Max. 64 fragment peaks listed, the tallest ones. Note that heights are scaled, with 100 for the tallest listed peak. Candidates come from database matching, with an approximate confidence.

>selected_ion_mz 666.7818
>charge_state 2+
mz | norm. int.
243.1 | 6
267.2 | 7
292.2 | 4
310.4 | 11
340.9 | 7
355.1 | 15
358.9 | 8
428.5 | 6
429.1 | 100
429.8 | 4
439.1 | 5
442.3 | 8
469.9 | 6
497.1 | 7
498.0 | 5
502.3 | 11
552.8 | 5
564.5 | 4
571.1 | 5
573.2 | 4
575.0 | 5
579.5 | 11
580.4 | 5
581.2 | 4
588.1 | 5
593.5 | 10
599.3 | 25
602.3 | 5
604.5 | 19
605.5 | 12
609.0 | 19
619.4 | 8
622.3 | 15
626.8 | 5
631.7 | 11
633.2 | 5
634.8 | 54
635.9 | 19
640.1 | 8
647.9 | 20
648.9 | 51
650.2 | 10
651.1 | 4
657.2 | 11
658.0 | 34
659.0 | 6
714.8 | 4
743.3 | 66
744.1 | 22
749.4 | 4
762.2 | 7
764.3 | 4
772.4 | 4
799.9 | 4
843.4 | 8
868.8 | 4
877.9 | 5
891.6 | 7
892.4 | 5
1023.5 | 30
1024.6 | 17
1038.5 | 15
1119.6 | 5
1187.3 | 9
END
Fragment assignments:
mz,ion
267.2,a2
292.2,y2-H2O
310.4,y2
442.3,b3
571.1,b4
593.5,y9++
633.2,y5
658.0,parent-H2O++
1023.5,b8
1024.6,b8 M+1
1038.5,y8
ID: M[Oxidation]FFEEHADYK
Reliability: fairly high, 90%
Monoisotopic mass: 1331.5492 Da; Error: -0.1 ppm; Share of listed intensity explained: 18%; Bond coverage: 6 of 9; Protein match: Ferredoxin--NADP reductase, chloroplastic (KP509_04G111900, A0A8T2V472); Residues: 248-257; Order taken from the database: H6-D8, Y9-K10

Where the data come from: Sample: Ceratopteris richardii. Conditions of this sample: run type: fraction series; material: frond extract; extract: native extract, size exclusion chromatography. Proteins were cut into peptides with trypsin. MS used: Orbitrap Fusion. Fragments were measured at unit resolution, so match them within 0.5 m/z.